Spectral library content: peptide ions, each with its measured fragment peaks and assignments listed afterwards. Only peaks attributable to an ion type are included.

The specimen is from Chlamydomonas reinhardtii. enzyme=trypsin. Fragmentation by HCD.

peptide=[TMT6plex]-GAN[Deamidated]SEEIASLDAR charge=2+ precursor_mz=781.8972
112.086=4.5 Imm-R-NH3|158.092=7.8 y1-NH3|175.118=21.7 y1|229.128=3.7 y2-NH3|230.169=20.6 tag ion|246.155=100.0 y2|287.190=11.3 b1|330.232=9.0 a2|358.227=8.1 b2|361.181=2.5 y3
473.253=72.4 b3|632.335=2.0 y6|745.418=3.0 y7|818.368=25.3 b6|874.458=4.1 y8|931.451=3.6 b7|1002.486=3.2 b8|1089.515=3.2 b9|1090.532=42.1 y10|1205.552=3.1 y11
1317.631=11.9 b11
Match probability: 0.99

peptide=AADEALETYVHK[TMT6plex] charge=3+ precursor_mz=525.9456
110.071=17.3 Imm-H|115.086=56.2 a2|136.075=15.4 Imm-Y|143.081=38.5 b2|157.133=11.6 internal-AL-CO|159.076=4.8 internal-AD-CO|185.128=11.9 internal-AL|187.071=11.7 internal-AD|201.087=8.2 internal-EA|215.139=5.6 internal-LE-CO
217.081=16.8 internal-DE-CO|230.170=44.5 tag ion|237.123=8.8 internal-TY-CO|243.133=13.4 internal-LE|245.076=46.6 internal-DE|257.170=36.2 y2 2+|258.108=16.0 b3|265.118=8.6 internal-TY|306.704=10.9 y3 2+|314.170=5.9 internal-EAL
316.113=36.7 internal-ADE|326.170=6.6 internal-LET-H2O|344.179=5.1 internal-LET|376.275=81.7 y1|387.150=4.7 b4|388.236=7.6 y4 2+|438.759=10.0 y5 2+|503.281=6.5 y6 2+|513.333=100.0 y2|559.822=6.0 y7 2+
612.401=33.4 y3|775.464=15.0 y4|876.511=15.2 y5|1005.554=8.0 y6
Match probability: 0.99